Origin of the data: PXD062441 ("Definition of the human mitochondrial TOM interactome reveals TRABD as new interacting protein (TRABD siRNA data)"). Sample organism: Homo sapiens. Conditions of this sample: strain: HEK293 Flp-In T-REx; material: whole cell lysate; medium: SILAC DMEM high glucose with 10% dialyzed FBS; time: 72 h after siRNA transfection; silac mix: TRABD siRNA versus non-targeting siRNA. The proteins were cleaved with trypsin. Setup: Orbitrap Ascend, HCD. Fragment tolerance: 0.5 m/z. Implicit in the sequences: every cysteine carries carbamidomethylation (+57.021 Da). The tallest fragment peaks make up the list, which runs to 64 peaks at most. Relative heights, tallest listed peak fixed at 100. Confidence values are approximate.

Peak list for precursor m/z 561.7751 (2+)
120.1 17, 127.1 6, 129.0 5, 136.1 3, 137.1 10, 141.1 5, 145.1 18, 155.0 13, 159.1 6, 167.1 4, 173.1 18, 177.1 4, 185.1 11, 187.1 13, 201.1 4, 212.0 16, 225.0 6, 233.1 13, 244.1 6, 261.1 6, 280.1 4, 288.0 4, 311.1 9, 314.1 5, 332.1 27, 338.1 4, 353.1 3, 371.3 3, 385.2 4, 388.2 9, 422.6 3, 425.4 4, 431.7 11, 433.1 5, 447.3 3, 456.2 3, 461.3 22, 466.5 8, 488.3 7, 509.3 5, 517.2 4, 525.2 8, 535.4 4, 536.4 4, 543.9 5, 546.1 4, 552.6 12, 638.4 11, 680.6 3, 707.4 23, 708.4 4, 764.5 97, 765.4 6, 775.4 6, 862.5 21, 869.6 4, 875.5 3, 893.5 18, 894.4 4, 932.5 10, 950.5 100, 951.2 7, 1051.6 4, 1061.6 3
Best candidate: ATGEGFVEFR[+10.0083]
Conf.: confident, 99%
Mods: a heavy SILAC label on R10; Formula: C44[13C]6H73N9[15N]4O16; Calculated mass: 1121.5381 Da; Error: -2.2 ppm; Intensity explained: 62%; Bonds covered: 8 of 9; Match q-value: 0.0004; Source protein: RNA-binding protein 12 (RBM12, Q9NTZ6); Location: 470-479; Protein's organism: Homo sapiens; Precursor neutral mass: 1121.536 Da; Residues whose order the peaks leave open: F6-V7
Peaks accounted for:
120.1 17 [imm(F)], 127.1 6 [?], 129.0 5 [?], 136.1 3 [?], 137.1 10 [?], 141.1 5 [?], 145.1 18 [a2], 155.0 13 [b2-H2O], 159.1 6 [?], 167.1 4 [y1-H2O], 173.1 18 [b2], 177.1 4 [?], 185.1 11 [y1], 187.1 13 [?], 201.1 4 [?], 212.0 16 [b3-H2O], 225.0 6 [?], 233.1 13 [?], 244.1 6 [?], 261.1 6 [?], 280.1 4 [?], 288.0 4 [?], 311.1 9 [?], 314.1 5 [?], 332.1 27 [y2], 338.1 4 [?], 353.1 3 [?], 371.3 3 [?], 385.2 4 [?], 388.2 9 [?], 422.6 3 [?], 425.4 4 [?], 431.7 11 [?], 433.1 5 [?], 447.3 3 [y7^2], 456.2 3 [?], 461.3 22 [y3], 466.5 8 [?], 488.3 7 [?], 509.3 5 [?], 517.2 4 [?], 525.2 8 [?], 535.4 4 [?], 536.4 4 [?], 543.9 5 [?], 546.1 4 [?], 552.6 12 [precursor-H2O^2], 638.4 11 [?], 680.6 3 [?], 707.4 23 [y5], 708.4 4 [y5 M+1], 764.5 97 [y6], 765.4 6 [y6 M+1], 775.4 6 [?], 862.5 21 [?], 869.6 4 [?], 875.5 3 [y7-H2O], 893.5 18 [y7], 894.4 4 [y7 M+1], 932.5 10 [y8-H2O], 950.5 100 [y8], 951.2 7 [?], 1051.6 4 [y9], 1061.6 3 [?]